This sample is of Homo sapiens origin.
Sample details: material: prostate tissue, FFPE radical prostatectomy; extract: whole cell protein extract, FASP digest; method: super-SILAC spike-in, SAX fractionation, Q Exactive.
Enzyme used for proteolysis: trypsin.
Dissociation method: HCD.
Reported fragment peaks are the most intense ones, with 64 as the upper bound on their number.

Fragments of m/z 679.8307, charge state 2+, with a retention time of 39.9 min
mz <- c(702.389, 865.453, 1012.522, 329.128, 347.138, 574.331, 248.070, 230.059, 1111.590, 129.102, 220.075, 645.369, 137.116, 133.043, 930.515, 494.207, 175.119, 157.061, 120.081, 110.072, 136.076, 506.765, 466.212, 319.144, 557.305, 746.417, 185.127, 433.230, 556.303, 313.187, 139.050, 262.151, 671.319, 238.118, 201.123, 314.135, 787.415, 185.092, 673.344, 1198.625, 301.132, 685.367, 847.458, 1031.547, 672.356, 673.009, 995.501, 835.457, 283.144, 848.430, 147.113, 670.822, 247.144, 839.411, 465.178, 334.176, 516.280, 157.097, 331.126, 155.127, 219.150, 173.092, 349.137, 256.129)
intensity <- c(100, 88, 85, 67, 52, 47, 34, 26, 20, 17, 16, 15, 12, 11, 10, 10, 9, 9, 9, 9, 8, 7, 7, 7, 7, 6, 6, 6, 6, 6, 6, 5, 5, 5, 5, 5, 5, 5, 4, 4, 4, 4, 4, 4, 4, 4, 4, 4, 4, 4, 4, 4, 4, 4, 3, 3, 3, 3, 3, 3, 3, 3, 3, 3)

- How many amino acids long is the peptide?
  It has 12 residues.

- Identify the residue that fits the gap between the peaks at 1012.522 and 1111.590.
  The interval measures 99.068 and matches valine (V), residue mass 99.068.

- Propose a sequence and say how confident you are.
  1) C[+57.0215]SVFYGAPSKSR 99%

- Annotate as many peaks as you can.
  {"120.08": "F immonium", "133.04": "a1+", "136.08": "Y immonium", "157.10": "int. PS-CO", "175.12": "y1+", "185.09": "int. PS", "219.15": "int. VF-CO", "220.08": "a2+", "230.06": "b2-H2O+", "238.12": "int. APS-H2O", "247.14": "int. VF", "248.07": "b2+", "256.13": "int. APS", "262.15": "y2+", "313.19": "int. PSK", "319.14": "a3+", "329.13": "b3-H2O+", "334.18": "int. SVF", "347.14": "b3+", "433.23": "y8++", "466.21": "a4+", "494.21": "b4+", "506.77": "y9++", "556.30": "y10++", "557.31": "y5-NH3+", "574.33": "y5+", "645.37": "y6+", "670.82": "prec-H2O++", "671.32": "prec-NH3++", "685.37": "y7-NH3+", "702.39": "y7+", "848.43": "y8-NH3+", "865.45": "y8+", "995.50": "y9-NH3+", "1012.52": "y9+", "1111.59": "y10+", "1198.63": "y11+"}